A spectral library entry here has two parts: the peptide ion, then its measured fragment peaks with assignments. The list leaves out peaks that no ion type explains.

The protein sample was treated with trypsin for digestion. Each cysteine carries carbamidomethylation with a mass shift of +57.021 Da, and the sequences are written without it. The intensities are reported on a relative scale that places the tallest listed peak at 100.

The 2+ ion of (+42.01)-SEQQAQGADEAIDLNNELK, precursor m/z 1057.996
147.113 : 12.2 y1;
241.081 : 53.2 b2-H2O;
257.124 : 10.5 internal-AQG;
259.090 : 10.5 b2;
260.199 : 15.2 y2;
358.136 : 13.1 internal-NNE;
369.139 : 28.1 b3-H2O;
387.153 : 14.3 b3;
515.209 : 23.8 b4;
586.246 : 47.0 b5;
617.326 : 19.6 y5;
730.405 : 27.0 y6;
771.328 : 24.3 b7;
845.433 : 100.0 y7;
958.534 : 13.7 y8;
1401.683 : 19.0 y13
Match confidence: 99%